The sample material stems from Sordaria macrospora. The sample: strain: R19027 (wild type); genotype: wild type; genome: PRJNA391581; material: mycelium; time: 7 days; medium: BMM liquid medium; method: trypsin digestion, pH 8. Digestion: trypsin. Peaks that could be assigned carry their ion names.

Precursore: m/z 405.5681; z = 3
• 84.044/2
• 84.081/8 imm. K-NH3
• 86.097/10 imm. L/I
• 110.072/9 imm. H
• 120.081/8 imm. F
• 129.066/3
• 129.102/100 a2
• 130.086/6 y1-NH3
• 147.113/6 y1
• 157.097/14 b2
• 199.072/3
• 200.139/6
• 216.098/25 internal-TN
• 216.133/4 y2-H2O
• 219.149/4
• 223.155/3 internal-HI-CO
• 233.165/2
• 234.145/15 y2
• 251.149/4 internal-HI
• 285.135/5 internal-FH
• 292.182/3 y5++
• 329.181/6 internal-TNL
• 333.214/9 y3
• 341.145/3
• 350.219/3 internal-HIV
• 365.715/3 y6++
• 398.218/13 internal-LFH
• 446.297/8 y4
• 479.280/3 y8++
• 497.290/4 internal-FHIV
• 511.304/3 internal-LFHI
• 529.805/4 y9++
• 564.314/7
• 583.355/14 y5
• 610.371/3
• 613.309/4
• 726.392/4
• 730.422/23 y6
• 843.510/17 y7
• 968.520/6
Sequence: GVTNLFHIVSK (99%)
PTMs: none
Theoretical neutral mass: 1213.6819 Da
Error: +0.5 ppm
Share of listed intensity explained: 87%
Bond coverage: 9 of 10
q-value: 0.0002
Source protein: Dehydrogenase FUB6 (SMACR_05844, A0A8S8ZIN7)
Protein positions: 273-283
Organism: Sordaria macrospora
Peptide ends: one end was not made by the enzyme